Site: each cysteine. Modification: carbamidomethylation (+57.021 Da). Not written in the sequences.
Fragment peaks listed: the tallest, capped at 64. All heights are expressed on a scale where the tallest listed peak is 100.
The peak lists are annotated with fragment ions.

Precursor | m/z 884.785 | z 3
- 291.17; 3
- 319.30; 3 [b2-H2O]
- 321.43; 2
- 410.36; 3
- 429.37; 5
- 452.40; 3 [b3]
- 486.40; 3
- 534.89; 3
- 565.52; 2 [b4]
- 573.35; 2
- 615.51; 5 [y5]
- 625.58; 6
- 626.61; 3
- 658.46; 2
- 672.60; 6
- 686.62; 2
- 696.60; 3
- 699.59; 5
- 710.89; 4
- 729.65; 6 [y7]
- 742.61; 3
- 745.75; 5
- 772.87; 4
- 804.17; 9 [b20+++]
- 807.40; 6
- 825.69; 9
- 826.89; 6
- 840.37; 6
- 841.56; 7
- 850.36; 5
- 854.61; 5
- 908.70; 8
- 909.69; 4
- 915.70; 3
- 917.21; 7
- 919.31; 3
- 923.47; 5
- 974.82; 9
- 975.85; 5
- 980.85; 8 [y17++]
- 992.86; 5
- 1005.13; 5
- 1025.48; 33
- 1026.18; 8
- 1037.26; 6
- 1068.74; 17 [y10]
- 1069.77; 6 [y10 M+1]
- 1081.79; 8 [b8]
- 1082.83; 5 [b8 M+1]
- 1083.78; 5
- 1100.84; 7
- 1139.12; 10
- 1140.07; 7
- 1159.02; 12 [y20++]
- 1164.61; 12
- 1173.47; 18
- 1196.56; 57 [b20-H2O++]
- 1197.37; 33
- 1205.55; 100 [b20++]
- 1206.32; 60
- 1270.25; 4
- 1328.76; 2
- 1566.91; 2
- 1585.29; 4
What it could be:
1. (ac)-FFDLQM(ox)QLLDKFPIEGGQKDPK (85%)
Modified residues: acetylation on the N-terminus and oxidation on M6 | Chemical formula: C122H186N28O36S | Share of listed intensity explained: 39% | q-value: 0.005 | From protein: SH3 and PX domain-containing protein 2A (SH3PXD2A, Q5TCZ1) | Location: 47-68 | Organism: Homo sapiens | Neutral mass: 2651.333 Da | Residues the ladder does not order: F1-F2, M6-L8, L9-F12, P13-E15, Q18-D20, P21-K22

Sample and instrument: The sample under study is from Homo sapiens. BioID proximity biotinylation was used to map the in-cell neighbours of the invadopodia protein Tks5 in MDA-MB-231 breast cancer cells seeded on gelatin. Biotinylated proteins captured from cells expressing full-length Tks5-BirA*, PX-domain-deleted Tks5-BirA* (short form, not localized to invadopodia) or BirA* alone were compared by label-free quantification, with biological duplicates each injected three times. Experimental condition: strain: MDA-MB-231; material: cells; extract: avidin pulldown of biotinylated proteins. The enzyme used for digestion was trypsin. The spectra were recorded on LTQ Orbitrap Velos. The fragment scans are low resolution (about ±0.5 m/z).